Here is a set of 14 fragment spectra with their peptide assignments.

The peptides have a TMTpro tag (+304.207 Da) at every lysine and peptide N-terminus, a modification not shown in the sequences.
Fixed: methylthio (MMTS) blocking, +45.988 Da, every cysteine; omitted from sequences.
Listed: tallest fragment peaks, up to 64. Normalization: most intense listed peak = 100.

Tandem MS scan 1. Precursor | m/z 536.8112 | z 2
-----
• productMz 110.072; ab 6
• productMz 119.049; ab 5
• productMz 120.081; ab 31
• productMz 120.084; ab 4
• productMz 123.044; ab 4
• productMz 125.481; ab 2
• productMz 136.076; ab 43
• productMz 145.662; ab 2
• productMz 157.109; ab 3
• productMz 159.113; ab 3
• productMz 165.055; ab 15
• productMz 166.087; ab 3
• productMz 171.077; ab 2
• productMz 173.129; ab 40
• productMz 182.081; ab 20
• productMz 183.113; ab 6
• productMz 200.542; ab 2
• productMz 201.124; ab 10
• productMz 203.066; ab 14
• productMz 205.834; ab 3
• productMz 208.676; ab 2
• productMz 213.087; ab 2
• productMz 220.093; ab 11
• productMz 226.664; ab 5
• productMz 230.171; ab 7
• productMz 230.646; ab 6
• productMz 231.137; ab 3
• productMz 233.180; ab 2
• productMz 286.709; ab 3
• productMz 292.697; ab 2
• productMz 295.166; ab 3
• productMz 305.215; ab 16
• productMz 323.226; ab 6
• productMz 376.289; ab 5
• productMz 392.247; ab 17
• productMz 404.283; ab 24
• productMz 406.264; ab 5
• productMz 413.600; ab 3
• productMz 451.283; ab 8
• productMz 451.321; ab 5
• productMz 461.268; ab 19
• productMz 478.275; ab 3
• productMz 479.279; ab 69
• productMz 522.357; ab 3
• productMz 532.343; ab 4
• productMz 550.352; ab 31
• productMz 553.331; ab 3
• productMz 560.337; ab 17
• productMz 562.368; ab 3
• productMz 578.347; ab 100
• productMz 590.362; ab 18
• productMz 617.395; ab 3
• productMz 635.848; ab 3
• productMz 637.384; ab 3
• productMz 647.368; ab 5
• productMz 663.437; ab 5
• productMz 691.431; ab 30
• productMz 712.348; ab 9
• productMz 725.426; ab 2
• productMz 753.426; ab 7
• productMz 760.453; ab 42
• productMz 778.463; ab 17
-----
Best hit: SSVISIY
Probability correct: 98%
Modifications: only the fixed ones; Calculated mass: 1071.6137 Da; Share of listed intensity explained: 66%; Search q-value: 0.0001; Source protein: Desmoglein-2 (DSG2, Q14126); Protein positions: 390-396
Assigned peaks: 182.081 = y1, 295.166 = y2, 392.247 = b1, 479.279 = b2, 578.347 = b3, 691.431 = b4, 778.463 = b5, 461.268 = b2-18, 560.337 = b3-18, 760.453 = b5-18, 451.283 = a2, 550.352 = a3, 663.437 = a4, 173.129 = internal IS-28, 183.113 = internal IS-18, 201.124 = internal IS, 136.076 = Y immonium, 305.215 = tag ion

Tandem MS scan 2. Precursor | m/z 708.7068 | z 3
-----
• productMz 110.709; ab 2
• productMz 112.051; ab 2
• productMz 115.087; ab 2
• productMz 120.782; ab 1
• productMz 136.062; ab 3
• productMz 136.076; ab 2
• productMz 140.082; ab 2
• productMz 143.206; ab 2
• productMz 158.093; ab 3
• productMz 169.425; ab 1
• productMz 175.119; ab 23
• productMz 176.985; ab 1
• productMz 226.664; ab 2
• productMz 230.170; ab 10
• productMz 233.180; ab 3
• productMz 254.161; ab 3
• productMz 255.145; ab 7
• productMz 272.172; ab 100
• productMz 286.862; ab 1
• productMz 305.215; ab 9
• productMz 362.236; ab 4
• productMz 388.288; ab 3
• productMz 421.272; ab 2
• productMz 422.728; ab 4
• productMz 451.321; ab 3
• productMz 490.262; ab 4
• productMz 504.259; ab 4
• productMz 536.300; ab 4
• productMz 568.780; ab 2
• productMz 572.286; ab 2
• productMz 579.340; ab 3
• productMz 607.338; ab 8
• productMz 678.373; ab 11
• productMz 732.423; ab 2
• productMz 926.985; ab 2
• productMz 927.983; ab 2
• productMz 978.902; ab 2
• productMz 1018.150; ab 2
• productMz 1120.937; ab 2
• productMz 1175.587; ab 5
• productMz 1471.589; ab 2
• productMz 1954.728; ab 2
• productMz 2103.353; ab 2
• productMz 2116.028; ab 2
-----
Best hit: GSSAAPGSSDKPSDPR
Probability correct: 90%
Modifications: only the fixed ones; Calculated mass: 2123.1104 Da; Share of listed intensity explained: 71%; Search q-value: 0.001; Source protein: Zinc finger CCCH domain-containing protein 4 (ZC3H4, Q9UPT8); Protein positions: 1057-1072
Assigned peaks: 175.119 = y1, 272.172 = y2, 362.236 = b1, 536.300 = b3, 607.338 = b4, 678.373 = b5, 926.985 = b14(2+), 158.093 = y1-17, 254.161 = y2-18, 255.145 = y2-17, 421.272 = a2, 579.340 = a4, 732.423 = internal SDKP, 305.215 = tag ion

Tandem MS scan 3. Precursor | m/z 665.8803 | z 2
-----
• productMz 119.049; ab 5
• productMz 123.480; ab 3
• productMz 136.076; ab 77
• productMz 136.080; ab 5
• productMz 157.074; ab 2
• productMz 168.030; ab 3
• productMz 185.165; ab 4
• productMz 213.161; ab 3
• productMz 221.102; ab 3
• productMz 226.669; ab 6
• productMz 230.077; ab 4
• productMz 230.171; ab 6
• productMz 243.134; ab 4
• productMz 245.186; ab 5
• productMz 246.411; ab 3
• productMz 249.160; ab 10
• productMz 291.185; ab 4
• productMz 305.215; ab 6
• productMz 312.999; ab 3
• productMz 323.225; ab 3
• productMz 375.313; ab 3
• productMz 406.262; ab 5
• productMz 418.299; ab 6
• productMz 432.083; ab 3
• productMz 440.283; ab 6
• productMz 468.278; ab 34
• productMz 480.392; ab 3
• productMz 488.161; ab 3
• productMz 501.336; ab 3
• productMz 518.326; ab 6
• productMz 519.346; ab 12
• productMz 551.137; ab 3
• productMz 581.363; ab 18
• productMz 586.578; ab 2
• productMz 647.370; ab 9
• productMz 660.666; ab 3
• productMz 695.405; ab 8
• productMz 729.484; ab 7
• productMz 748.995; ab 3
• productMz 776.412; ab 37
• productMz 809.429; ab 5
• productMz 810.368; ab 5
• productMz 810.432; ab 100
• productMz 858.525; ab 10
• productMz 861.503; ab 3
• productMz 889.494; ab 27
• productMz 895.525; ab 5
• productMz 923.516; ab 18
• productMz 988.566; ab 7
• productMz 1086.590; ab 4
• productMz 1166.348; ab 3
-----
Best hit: YLNDLYIL
Probability correct: 98%
Modifications: only the fixed ones; Calculated mass: 1329.7505 Da; Share of listed intensity explained: 55%; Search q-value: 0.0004; Source protein: Host cell factor 1 (HCFC1, P51610); Protein positions: 169-176
Assigned peaks: 245.186 = y2, 468.278 = b1, 581.363 = b2, 695.405 = b3, 810.432 = b4, 923.516 = b5, 1086.590 = b6, 440.283 = a1, 895.525 = a5, 230.077 = internal ND, 136.076 = Y immonium, 305.215 = tag ion

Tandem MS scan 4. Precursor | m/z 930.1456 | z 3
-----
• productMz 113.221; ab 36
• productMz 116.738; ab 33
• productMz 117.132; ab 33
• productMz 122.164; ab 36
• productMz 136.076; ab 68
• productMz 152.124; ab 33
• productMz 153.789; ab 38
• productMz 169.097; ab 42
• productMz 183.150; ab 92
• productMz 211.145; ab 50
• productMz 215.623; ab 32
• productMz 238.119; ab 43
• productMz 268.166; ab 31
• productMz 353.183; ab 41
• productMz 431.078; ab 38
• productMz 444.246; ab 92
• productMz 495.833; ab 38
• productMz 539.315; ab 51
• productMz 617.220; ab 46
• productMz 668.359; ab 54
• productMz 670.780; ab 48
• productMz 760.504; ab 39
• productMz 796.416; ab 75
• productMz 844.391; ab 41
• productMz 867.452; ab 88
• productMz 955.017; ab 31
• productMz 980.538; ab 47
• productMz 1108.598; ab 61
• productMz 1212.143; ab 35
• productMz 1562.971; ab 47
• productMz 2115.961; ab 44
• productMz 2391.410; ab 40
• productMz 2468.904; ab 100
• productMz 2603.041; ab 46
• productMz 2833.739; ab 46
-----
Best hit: AYEQALQYSPYGSTLPASLPLGSA
Probability correct: 90%
Modifications: only the fixed ones; Calculated mass: 2787.4292 Da; Share of listed intensity explained: 33%; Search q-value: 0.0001; Source protein: Hepatocyte nuclear factor 3-alpha (FOXA1, P55317); Protein positions: 419-442
Assigned peaks: 444.246 = y5, 539.315 = b2, 668.359 = b3, 796.416 = b4, 867.452 = b5, 980.538 = b6, 1108.598 = b7, 268.166 = internal PLG, 136.076 = Y immonium

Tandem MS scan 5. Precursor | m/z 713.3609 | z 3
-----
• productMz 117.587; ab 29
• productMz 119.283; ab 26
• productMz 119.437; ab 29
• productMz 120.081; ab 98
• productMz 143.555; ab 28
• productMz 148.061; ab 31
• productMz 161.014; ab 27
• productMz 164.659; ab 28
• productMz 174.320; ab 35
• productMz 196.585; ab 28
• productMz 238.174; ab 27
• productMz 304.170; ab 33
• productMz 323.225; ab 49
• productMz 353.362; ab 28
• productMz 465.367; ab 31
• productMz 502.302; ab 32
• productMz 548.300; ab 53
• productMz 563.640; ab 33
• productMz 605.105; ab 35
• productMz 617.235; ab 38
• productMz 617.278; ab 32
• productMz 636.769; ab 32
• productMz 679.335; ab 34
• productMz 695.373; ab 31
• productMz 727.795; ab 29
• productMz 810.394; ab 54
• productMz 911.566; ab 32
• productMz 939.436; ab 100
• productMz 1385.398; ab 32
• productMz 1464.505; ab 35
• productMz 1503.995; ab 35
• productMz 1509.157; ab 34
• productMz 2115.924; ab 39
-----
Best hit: ENFDEVVNDADIILVE
Probability correct: 85%
Modifications: only the fixed ones; Calculated mass: 2137.0751 Da; Share of listed intensity explained: 30%; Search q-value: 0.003; Source protein: Protein disulfide-isomerase A4 (PDIA4, P13667); Protein positions: 185-200
Assigned peaks: 148.061 = y1, 548.300 = b2, 695.373 = b3, 810.394 = b4, 939.436 = b5, 120.081 = F immonium

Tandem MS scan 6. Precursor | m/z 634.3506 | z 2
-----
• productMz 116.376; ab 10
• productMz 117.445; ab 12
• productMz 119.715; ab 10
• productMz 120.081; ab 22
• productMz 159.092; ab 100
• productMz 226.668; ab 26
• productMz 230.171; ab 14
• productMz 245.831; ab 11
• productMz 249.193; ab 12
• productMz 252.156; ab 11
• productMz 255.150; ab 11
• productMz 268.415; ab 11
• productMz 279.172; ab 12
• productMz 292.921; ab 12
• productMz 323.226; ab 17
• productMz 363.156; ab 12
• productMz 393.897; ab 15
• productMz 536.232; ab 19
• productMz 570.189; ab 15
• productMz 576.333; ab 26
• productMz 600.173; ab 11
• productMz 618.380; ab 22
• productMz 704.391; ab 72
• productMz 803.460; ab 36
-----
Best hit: VGDQVWLF
Probability correct: 95%
Modifications: only the fixed ones; Calculated mass: 1266.6933 Da; Share of listed intensity explained: 52%; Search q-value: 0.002; Source protein: Alanine--tRNA ligase, cytoplasmic (AARS1, P49588); Protein positions: 585-592
Assigned peaks: 279.172 = y2, 576.333 = b3, 704.391 = b4, 803.460 = b5, 120.081 = F immonium, 159.092 = W immonium

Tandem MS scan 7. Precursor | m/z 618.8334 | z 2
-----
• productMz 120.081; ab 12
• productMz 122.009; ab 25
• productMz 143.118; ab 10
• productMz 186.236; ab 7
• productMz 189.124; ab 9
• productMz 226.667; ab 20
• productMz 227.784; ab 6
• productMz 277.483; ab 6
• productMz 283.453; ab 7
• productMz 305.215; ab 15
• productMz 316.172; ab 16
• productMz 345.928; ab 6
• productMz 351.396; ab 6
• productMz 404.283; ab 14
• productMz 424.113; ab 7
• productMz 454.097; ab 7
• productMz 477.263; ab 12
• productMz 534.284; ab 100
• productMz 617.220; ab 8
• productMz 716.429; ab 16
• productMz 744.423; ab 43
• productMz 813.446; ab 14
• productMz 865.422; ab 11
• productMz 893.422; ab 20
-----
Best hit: GDGPICLVL
Probability correct: 95%
Modifications: only the fixed ones; Calculated mass: 1235.6579 Da; Share of listed intensity explained: 55%; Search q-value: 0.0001
Assigned peaks: 477.263 = b2, 534.284 = b3, 744.423 = b5, 893.422 = b6, 716.429 = a5, 865.422 = a6, 305.215 = tag ion

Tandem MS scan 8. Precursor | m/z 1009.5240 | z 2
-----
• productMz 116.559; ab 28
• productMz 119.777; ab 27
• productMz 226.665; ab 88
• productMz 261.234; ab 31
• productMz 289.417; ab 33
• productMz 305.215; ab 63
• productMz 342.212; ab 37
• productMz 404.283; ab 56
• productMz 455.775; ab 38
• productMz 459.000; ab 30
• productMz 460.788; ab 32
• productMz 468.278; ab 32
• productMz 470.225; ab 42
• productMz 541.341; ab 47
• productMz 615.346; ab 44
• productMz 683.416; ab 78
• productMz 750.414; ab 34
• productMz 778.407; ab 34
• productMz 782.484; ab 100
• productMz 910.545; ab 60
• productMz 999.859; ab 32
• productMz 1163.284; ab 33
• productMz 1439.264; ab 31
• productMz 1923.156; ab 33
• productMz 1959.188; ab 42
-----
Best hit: VHAAVQPGSLDSESGIF
Probability correct: 90%
Modifications: only the fixed ones; Calculated mass: 2017.0441 Da; Share of listed intensity explained: 40%; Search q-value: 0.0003; Source protein: Pleiotropic regulator 1 (PLRG1, O43660); Protein positions: 450-466
Assigned peaks: 404.283 = b1, 541.341 = b2, 683.416 = b4, 782.484 = b5, 910.545 = b6, 470.225 = internal PGSLD, 305.215 = tag ion

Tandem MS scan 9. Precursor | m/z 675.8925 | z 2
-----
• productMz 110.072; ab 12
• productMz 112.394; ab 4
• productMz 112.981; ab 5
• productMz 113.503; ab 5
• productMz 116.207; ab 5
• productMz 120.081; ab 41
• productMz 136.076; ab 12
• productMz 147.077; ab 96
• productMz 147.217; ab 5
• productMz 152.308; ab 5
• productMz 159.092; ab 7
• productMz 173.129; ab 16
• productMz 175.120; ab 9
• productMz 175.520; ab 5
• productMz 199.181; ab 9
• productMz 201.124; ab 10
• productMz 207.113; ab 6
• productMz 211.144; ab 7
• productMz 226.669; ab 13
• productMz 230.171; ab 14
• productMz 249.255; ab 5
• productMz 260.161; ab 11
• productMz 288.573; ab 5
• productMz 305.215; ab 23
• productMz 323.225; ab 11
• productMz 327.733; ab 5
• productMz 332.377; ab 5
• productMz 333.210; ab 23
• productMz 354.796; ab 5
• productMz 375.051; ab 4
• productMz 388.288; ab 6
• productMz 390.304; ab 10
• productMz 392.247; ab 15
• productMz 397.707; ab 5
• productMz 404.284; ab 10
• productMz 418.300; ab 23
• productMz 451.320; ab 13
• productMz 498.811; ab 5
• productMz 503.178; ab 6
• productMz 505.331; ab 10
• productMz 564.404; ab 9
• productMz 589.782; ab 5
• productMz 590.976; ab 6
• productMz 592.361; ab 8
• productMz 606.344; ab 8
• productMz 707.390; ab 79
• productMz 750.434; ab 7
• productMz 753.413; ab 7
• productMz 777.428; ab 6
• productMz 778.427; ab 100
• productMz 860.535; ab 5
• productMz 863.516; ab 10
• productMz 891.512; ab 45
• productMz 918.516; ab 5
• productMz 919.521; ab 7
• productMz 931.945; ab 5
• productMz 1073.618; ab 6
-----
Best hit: SLSDALISLQ
Probability correct: 99%
Modifications: only the fixed ones; Calculated mass: 1349.7727 Da; Share of listed intensity explained: 54%; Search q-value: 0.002; Source protein: Nck-associated protein 1 (NCKAP1, Q9Y2A7); Protein positions: 202-211
Assigned peaks: 147.077 = y1, 260.161 = y2, 392.247 = b1, 505.331 = b2, 592.361 = b3, 707.390 = b4, 778.427 = b5, 891.512 = b6, 1073.618 = b8-18, 750.434 = a5, 863.516 = a6, 173.129 = internal LS-28, 201.124 = internal LS, 305.215 = tag ion

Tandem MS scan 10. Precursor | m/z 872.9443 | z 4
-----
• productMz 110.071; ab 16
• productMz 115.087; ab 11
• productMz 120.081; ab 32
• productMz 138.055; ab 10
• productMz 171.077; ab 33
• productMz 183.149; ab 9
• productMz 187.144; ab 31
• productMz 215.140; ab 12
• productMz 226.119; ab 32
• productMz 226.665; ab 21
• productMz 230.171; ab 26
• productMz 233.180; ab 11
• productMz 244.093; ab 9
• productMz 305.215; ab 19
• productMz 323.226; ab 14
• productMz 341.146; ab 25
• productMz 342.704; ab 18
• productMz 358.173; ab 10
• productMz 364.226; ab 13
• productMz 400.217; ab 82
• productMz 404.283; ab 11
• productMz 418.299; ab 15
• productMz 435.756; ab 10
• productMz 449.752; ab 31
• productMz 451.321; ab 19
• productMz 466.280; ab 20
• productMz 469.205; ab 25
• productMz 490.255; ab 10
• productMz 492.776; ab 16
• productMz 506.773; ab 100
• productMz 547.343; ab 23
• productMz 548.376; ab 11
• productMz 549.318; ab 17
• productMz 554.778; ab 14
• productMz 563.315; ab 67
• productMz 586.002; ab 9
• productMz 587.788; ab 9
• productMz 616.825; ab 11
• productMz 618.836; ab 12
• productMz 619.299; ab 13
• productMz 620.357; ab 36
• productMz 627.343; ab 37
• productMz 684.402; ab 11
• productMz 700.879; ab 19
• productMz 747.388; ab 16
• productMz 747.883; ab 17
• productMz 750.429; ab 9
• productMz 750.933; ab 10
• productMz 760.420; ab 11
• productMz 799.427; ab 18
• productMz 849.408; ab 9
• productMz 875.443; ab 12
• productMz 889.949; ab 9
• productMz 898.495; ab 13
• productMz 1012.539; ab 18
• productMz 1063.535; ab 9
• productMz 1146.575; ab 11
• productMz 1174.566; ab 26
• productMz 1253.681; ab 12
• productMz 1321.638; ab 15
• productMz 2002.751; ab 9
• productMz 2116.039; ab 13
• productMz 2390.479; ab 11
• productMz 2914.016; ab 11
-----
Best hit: LEHDVNIQFPDKDDGNQPQDQITIT
Probability correct: 90%
Modifications: only the fixed ones; Calculated mass: 3487.7716 Da; Share of listed intensity explained: 54%; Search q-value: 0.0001; Source protein: Vigilin (HDLBP, Q00341); Protein positions: 1080-1104
Assigned peaks: 418.299 = b1, 547.343 = b2, 684.402 = b3, 342.704 = b3(2+), 799.427 = b4, 400.217 = b4(2+), 898.495 = b5, 449.752 = b5(2+), 1012.539 = b6, 506.773 = b6(2+), 563.315 = b7(2+), 1253.681 = b8, 627.343 = b8(2+), 700.879 = b9(2+), 215.140 = y2-18, 618.836 = b8-17(2+), 226.119 = internal QP, 244.093 = internal QD, 341.146 = internal PQD, 469.205 = internal QPQD, 760.420 = internal PDKD, 875.443 = internal PDKDD, 110.071 = H immonium, 120.081 = F immonium, 305.215 = tag ion

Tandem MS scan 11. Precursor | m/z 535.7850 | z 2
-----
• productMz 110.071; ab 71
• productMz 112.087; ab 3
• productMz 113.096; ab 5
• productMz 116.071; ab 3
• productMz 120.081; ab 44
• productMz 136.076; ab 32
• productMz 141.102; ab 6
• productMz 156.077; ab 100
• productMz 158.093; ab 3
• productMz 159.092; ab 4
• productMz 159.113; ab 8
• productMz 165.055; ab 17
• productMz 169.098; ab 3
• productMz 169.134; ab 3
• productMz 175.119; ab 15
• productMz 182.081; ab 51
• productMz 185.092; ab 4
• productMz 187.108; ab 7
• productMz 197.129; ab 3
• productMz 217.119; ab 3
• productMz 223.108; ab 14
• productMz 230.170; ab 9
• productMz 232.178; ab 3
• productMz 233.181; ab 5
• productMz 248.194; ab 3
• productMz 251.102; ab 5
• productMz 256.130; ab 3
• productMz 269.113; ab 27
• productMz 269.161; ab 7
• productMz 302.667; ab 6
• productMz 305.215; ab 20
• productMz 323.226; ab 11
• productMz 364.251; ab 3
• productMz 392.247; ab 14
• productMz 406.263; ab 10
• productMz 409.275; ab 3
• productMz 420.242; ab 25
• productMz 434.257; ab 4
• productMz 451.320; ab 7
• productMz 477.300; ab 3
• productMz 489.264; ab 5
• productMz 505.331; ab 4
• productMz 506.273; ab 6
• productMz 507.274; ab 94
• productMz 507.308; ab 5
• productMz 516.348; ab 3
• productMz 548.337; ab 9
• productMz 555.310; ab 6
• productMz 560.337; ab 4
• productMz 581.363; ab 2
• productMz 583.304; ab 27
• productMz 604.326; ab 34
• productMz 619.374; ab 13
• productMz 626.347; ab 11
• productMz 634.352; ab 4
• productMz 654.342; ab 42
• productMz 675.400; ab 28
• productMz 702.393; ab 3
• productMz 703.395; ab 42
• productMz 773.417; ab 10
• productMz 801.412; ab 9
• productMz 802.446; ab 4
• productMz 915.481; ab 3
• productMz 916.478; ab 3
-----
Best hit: SDPVVSY
Probability correct: 99%
Modifications: only the fixed ones; Calculated mass: 1069.5616 Da; Share of listed intensity explained: 38%; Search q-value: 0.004; Source protein: Elongation factor 2 (EEF2, P13639); Protein positions: 573-579
Assigned peaks: 182.081 = y1, 269.113 = y2, 392.247 = b1, 507.274 = b2, 604.326 = b3, 703.395 = b4, 251.102 = y2-18, 489.264 = b2-18, 364.251 = a1, 675.400 = a4, 136.076 = Y immonium, 305.215 = tag ion

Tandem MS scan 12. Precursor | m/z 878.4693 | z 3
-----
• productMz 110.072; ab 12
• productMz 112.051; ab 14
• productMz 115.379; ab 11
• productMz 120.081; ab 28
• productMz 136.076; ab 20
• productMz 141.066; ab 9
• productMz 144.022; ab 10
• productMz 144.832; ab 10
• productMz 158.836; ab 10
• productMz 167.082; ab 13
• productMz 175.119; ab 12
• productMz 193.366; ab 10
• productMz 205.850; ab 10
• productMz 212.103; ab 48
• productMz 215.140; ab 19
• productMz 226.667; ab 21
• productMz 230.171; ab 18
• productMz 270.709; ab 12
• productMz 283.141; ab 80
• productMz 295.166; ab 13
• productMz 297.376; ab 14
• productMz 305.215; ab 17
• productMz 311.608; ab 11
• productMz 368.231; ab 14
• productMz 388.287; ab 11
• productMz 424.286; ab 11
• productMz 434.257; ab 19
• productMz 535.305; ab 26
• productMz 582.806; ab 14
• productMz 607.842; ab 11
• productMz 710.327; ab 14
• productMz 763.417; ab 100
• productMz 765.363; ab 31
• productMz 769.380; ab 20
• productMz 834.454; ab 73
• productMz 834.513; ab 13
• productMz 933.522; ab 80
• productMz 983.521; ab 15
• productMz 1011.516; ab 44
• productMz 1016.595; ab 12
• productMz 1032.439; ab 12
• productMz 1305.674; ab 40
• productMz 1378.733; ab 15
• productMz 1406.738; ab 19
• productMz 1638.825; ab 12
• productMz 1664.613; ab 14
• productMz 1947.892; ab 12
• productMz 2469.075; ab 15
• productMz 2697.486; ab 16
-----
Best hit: ETIDAVPNAIPGRTDIELEIY
Probability correct: 90%
Modifications: only the fixed ones; Calculated mass: 2632.3921 Da; Share of listed intensity explained: 43%; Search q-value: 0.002; Source protein: BUB3-interacting and GLEBS motif-containing protein ZNF207 (ZNF207, O43670); Protein positions: 60-80
Assigned peaks: 295.166 = y2, 1305.674 = y11, 434.257 = b1, 535.305 = b2, 763.417 = b4, 834.454 = b5, 933.522 = b6, 283.141 = internal PNA, 136.076 = Y immonium, 305.215 = tag ion

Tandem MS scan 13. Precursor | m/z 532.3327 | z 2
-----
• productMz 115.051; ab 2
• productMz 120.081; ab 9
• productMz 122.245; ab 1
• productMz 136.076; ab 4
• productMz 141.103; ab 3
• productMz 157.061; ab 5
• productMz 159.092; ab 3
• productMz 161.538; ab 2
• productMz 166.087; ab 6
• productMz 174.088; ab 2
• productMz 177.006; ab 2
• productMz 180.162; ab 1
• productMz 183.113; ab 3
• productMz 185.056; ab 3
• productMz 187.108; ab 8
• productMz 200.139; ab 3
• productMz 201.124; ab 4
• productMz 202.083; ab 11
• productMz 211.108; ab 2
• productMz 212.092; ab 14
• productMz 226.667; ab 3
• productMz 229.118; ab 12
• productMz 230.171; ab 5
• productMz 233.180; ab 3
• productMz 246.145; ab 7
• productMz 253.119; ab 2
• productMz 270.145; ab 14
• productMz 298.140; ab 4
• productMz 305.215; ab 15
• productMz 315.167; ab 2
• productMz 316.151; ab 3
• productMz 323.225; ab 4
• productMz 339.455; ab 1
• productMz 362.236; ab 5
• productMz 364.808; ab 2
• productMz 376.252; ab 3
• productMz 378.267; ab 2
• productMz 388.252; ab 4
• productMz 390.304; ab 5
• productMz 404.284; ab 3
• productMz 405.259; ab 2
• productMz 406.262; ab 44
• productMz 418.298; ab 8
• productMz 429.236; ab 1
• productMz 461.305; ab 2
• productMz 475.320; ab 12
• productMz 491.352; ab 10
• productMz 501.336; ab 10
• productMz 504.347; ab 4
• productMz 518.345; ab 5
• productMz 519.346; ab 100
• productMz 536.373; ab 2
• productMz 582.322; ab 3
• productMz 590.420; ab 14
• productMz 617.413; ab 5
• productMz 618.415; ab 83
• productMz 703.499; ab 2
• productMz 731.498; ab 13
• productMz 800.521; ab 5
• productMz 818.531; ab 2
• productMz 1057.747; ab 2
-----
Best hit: TLVLSNL
Probability correct: 95%
Modifications: only the fixed ones; Calculated mass: 1062.6610 Da; Share of listed intensity explained: 67%; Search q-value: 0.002; Source protein: Nucleolin (NCL, P19338); Protein positions: 487-493
Assigned peaks: 246.145 = y2, 406.262 = b1, 519.346 = b2, 618.415 = b3, 731.498 = b4, 818.531 = b5, 229.118 = y2-17, 315.167 = y3-18, 316.151 = y3-17, 429.236 = y4-17, 501.336 = b2-18, 800.521 = b5-18, 378.267 = a1, 491.352 = a2, 590.420 = a3, 703.499 = a4, 174.088 = internal SN-28, 183.113 = internal LS-18, 201.124 = internal LS, 202.083 = internal SN, 305.215 = tag ion

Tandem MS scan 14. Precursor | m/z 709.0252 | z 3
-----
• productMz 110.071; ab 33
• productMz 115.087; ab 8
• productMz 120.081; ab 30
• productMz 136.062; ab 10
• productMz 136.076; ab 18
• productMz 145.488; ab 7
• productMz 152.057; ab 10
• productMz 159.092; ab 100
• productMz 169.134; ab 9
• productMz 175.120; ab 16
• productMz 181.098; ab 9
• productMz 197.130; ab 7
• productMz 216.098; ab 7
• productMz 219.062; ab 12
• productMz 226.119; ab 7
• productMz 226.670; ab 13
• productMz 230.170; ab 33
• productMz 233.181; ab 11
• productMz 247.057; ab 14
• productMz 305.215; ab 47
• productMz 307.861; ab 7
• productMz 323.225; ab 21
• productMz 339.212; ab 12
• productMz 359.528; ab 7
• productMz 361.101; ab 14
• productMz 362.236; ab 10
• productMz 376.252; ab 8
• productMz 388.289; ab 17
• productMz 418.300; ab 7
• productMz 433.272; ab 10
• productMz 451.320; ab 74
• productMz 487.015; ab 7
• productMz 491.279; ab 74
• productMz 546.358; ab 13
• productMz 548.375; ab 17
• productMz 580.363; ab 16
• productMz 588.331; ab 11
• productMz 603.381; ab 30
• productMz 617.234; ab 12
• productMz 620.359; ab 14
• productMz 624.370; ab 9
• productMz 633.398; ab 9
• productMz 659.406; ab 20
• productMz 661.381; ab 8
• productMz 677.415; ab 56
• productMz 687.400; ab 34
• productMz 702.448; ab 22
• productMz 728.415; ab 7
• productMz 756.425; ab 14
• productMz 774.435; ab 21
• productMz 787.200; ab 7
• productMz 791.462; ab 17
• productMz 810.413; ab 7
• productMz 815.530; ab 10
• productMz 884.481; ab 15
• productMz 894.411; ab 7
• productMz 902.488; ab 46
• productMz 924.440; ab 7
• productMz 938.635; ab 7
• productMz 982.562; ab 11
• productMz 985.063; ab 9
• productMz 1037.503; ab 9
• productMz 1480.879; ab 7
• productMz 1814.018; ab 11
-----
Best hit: GEPVSQWPCNPEK
Probability correct: 99%
Modifications: only the fixed ones; Calculated mass: 2124.0629 Da; Share of listed intensity explained: 55%; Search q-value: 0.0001; Source protein: Phosphoenolpyruvate carboxykinase [GTP], mitochondrial (PCK2, Q16822); Protein positions: 222-234
Assigned peaks: 451.320 = y1, 580.363 = y2, 677.415 = y3, 339.212 = y3(2+), 791.462 = y4, 1037.503 = y6, 362.236 = b1, 491.279 = b2, 588.331 = b3, 687.400 = b4, 774.435 = b5, 902.488 = b6, 659.406 = y3-18, 756.425 = b5-18, 884.481 = b6-18, 169.134 = internal PV-28, 197.130 = internal PV, 216.098 = internal SQ, 219.062 = internal PC-28, 247.057 = internal PC, 361.101 = internal PCN, 159.092 = W immonium, 305.215 = tag ion

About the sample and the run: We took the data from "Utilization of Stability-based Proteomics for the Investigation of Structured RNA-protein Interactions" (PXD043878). Organism(s): Homo sapiens. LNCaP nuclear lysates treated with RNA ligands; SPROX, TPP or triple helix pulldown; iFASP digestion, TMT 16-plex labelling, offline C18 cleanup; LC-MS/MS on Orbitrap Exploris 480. Sample conditions: strain: LNCaP; material: nuclear lysate. Digestion: trypsin. MS2 spectra: HCD, acquired on Orbitrap Exploris 480.